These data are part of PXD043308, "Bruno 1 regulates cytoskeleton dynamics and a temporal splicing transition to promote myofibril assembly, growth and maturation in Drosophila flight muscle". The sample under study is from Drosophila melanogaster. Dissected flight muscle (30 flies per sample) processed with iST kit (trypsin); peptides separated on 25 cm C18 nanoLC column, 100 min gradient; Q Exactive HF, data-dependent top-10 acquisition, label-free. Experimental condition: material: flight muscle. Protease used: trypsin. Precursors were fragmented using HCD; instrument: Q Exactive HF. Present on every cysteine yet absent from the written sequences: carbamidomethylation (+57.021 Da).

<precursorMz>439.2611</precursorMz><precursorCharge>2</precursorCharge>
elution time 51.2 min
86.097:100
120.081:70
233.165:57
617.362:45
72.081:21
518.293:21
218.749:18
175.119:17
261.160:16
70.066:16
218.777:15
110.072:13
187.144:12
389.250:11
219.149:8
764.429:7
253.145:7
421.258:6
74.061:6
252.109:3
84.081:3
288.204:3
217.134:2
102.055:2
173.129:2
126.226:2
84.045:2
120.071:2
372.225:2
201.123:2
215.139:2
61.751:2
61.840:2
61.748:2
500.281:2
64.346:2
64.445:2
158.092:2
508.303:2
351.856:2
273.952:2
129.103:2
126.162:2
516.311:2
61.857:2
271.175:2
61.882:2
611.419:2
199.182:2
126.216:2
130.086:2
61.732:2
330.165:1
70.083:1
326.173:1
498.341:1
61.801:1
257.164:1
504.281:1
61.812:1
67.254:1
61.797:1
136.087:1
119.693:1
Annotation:
y1 175.119
y2 288.204
y3 389.250
y4 518.293
y5 617.362
y6 764.429
b2 261.160
y1-NH3 158.092
y2-NH3 271.175
y3-NH3 372.225
y4-H2O 500.281
a2 233.165
internal TL-CO 187.144
internal TL 215.139
internal VET 330.165
imm(V) 72.081
imm(T) 74.061
imm(E-H2O) 84.045
imm(L/I) 86.097
imm(E) 102.055
imm(F) 120.081
Possible sequences:
* LFVETLR (almost certain)
Molecular formula: C41H68N10O11
Intensity explained: 73%
Protein: Limpet, isoform K (Lmpt, Q7KUQ6)
Location: 985-991
Taxon: Drosophila melanogaster
Neutral mass: 876.508 Da